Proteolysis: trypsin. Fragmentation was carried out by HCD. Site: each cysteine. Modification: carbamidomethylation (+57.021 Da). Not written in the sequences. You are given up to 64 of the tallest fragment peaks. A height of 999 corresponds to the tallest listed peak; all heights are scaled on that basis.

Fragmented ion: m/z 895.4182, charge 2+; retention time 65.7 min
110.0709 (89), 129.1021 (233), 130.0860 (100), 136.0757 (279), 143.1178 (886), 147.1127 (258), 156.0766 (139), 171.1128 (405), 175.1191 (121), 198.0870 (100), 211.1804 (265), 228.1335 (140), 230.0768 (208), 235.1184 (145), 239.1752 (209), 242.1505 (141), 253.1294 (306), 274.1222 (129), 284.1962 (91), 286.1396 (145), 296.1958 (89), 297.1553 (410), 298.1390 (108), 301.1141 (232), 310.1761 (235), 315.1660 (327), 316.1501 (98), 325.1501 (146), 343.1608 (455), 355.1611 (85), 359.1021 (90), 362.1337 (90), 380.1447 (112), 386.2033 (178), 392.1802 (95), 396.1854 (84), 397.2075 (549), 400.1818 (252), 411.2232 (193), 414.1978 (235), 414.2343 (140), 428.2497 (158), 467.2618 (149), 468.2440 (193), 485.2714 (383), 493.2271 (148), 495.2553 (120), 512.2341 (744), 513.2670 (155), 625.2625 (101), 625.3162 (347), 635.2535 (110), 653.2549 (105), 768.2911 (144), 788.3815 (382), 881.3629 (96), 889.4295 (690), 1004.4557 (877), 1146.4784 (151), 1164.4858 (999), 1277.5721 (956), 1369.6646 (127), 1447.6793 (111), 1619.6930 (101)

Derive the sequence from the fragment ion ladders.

Precursor m/z 895.4182, charge 2+, neutral mass 1788.822 Da.

y series, C-terminal end first, starting from the mass of water plus a proton (19.018):
y1 147.1127: +128.0949 = K
y2 310.1761: +163.0634 = Y
y3 397.2075: +87.0314 = S
y4 512.2341: +115.0266 = D
y5 625.3162: +113.0821 = L/I
y6 788.3815: +163.0653 = Y
y7 889.4295: +101.0480 = T
y8 1004.4557: +115.0262 = maybe D
y9 1164.4858: +160.0301 = C(+57.02)
y10 1277.5721: +113.0863 = L/I
y12 1447.6793: +170.1072 = a gap consistent with A + V, or G + L/I
MH+ minus the last y ion: 342.15 = an unread stretch

b series, read from the N-terminus, beginning at a proton (1.007):
b2 171.1128: +170.1055 = a gap consistent with A + V, or G + L/I
b3 228.1335: +57.0207 = G
b4 343.1608: +115.0273 = D
b5 400.1818: +57.0210 = G
b6 513.2670: +113.0852 = L/I

Partial sequence: [170.1055]GDGLLC[115.0262]TYLDSYK. Mass does not tell L from I, so L stands for either.

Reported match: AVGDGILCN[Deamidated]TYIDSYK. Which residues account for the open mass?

170.1055: AV, 170.106 by calculation
115.0262: N[Deamidated], 115.027 by calculation
Its calculated mass is 1788.824 Da, and the precursor gives 1788.822.

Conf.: confident
Fragment annotation:
mz,ion
129.1021,y(1)-H2O
130.0860,y(1)-NH3
136.0757,imm. Y
143.1178,a(2)
147.1127,y(1)
171.1128,b(2)
228.1335,b(3)
230.0768,internal-GDG
274.1222,internal-LC
284.1962,internal-GIL
286.1396,internal-DGI
298.1390,internal-IDS-H2O
310.1761,y(2)
315.1660,a(4)
316.1501,internal-IDS
325.1501,b(4)-H2O
343.1608,b(4)
362.1337,internal-N[Deamidated]TY-H2O
380.1447,internal-N[Deamidated]TY
392.1802,internal-YID
397.2075,y(3)
400.1818,b(5)
485.2714,a(6)
493.2271,internal-N[Deamidated]TYI
495.2553,b(6)-H2O
512.2341,y(4)
513.2670,b(6)
625.3162,y(5)
788.3815,y(6)
889.4295,y(7)
1004.4557,y(8)
1146.4784,y(9)-H2O
1164.4858,y(9)
1277.5721,y(10)
1447.6793,y(12)